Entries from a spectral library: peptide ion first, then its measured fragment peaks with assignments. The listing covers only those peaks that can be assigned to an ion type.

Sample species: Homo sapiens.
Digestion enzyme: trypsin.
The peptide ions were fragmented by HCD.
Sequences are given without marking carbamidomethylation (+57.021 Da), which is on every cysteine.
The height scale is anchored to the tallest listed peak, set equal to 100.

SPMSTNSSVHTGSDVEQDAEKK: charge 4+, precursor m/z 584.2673
101.071	24	Q immonium
102.055	75	E immonium
104.053	78	M immonium
110.071	38	H immonium
129.102	100	y1-H2O
130.086	18	y1-NH3
147.113	31	y1
157.097	100	a2
185.092	73	b2
275.207	37	y2
298.121	15	b3-H2O
316.132	15	b3
351.175	13	y6-NH3^2
415.207	11	y7-H2O^2
475.288	16	y4
562.509	14	y21^4
562.760	17	y21^4 13C
590.314	38	y5
694.790	37	b14^2
701.351	16	y6-NH3
718.374	34	y6
722.337	16	y13^2
847.414	19	y7
858.903	12	y16^2
915.926	16	y17^2
966.450	12	y18^2
1009.966	13	y19^2
Match confidence: confident